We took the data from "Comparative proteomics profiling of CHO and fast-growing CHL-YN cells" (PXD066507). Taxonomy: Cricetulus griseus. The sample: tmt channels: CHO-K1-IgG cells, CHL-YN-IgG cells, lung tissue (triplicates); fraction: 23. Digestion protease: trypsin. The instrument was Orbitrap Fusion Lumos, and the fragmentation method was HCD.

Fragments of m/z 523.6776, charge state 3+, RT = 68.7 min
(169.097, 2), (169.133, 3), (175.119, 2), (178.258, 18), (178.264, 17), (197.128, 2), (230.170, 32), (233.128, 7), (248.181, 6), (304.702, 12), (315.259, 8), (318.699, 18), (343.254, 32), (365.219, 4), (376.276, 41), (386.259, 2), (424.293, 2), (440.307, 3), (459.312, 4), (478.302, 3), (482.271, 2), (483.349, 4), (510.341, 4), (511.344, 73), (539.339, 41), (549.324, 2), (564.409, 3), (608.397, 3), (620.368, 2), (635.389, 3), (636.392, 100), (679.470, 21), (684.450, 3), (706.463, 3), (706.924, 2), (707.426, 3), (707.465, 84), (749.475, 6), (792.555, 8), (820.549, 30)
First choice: [TMT6plex]-LPAPVLLPYK[TMT6plex] [0.99]
Mods: a TMT 6/10/11-plex tag on the N-terminus and a TMT 6/10/11-plex tag on K10
Elemental formula: C72[13C]8H131N13[15N]2O16
Precursor error: +0.2 ppm
Bond coverage: 9 of 9
Measured neutral mass: 1568.011 Da
Order not fixed by the main ion series: none
Ions assigned: 169.097 = internal-PA | 169.133 = internal-PV-28 | 197.128 = internal-PV | 230.170 = cleaved tag | 315.259 = a1 | 318.699 = y3(2+) | 343.254 = b1 | 365.219 = internal-PAPV | 376.276 = y1 | 440.307 = b2 | 478.302 = internal-PAPVL | 483.349 = a3 | 511.344 = b3 | 539.339 = y2 | 608.397 = b4 | 636.392 = y3 | 679.470 = a5 | 707.465 = b5 | 749.475 = y4 | 792.555 = a6 | 820.549 = b6